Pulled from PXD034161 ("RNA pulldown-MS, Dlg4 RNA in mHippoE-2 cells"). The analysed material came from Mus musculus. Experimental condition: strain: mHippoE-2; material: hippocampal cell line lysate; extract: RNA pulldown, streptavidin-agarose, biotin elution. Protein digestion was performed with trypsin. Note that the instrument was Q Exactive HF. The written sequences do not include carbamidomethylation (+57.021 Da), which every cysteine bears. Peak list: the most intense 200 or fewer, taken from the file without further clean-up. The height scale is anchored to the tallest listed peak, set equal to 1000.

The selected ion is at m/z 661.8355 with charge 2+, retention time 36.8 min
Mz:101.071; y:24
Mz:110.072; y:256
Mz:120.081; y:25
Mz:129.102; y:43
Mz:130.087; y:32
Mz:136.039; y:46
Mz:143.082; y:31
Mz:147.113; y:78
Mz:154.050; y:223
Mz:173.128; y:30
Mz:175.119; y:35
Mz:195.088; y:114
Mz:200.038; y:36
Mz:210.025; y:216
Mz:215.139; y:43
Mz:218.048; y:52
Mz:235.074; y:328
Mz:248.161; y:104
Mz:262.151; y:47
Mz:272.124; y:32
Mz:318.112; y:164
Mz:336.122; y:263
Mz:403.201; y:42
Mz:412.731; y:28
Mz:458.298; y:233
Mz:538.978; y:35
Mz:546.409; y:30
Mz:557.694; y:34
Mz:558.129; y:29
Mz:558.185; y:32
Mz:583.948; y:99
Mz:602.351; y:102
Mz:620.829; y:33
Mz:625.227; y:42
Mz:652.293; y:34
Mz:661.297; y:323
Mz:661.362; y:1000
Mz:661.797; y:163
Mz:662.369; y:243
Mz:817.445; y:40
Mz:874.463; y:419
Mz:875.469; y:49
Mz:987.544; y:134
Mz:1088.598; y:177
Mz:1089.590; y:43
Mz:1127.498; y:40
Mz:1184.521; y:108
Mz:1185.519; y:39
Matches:
1) SM[Oxidation]TLGSQGSPITK - secure, 99%
Modifications: oxidation on M2
Matched intensity: 39%
Cleavages seen: 8 of 12
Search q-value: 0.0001
Taxon: Mus musculus
Fragment ions:
- imm Q, 101.071
- y1-H2O, 129.102
- y1-NH3, 130.087
- y1, 147.113
- int TL, 215.139
- b2, 235.074
- y2, 248.161
- b3-CH4SO, 272.124
- b3-H2O, 318.112
- b3, 336.122
- y4, 458.298
- y6, 602.351
- y8, 817.445
- y9, 874.463
- y9+i, 875.469
- y10, 987.544
- y11, 1088.598